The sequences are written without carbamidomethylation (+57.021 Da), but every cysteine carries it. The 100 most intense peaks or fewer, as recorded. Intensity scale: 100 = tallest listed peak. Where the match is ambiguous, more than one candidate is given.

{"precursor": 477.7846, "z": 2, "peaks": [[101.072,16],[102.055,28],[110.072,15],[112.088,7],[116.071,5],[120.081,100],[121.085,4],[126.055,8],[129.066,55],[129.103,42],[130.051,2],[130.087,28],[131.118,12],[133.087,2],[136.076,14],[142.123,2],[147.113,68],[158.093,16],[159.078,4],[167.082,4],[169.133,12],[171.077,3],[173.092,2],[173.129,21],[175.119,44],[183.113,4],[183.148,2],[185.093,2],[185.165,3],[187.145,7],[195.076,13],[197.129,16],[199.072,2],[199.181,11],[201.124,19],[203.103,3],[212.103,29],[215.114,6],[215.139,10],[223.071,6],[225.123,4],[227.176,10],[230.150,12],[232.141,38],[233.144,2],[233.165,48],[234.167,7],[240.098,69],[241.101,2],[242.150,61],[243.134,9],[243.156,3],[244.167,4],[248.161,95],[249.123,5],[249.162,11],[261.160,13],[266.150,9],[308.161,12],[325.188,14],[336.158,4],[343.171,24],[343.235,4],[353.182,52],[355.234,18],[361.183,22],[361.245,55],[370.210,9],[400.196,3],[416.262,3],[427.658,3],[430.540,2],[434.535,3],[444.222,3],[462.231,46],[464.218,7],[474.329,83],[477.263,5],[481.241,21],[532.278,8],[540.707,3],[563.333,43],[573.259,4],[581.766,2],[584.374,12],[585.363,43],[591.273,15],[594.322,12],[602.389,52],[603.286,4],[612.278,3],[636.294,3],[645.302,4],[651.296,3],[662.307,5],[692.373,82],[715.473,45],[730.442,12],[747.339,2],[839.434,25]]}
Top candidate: [Gln->pyro-Glu]-QQLQLLTK (prob. 99%)
Mods: cyclisation to pyroglutamate on the N-terminus
Theoretical neutral mass: 953.5546 Da
Precursor error: +0.1 ppm
Bonds covered: 6 of 7
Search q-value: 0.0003
Protein: TRAF3-interacting protein 1 C-terminal domain-containing protein (Tb10.70.7880, Q38CJ3)
Measured neutral mass: 953.555 Da
Identified fragments: 101.072 imm(Q), 129.103 y1-H2O, 130.087 y1-NH3, 147.113 y1, 212.103 a2, 223.071 b2-NH3, 230.150 y2-H2O, 240.098 b2, 241.101 b2 isotope, 248.161 y2, 249.162 y2 isotope, 325.188 a3, 336.158 b3-NH3, 343.235 y3-H2O, 353.182 b3, 355.234 internal LQL, 361.245 y3, 370.210 internal QLQ, 464.218 b4-NH3, 474.329 y4, 481.241 b4, 584.374 y5-H2O, 585.363 y5-NH3, 594.322 b5, 602.389 y5, 715.473 y6

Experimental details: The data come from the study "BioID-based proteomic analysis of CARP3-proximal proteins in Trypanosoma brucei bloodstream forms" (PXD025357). Sample organism: Trypanosoma brucei. Sample conditions: material: cells; time: bloodstream form. Digest: trypsin. Spectra from Q Exactive. Charge deconvolution was applied to those fragments whose charge was readable.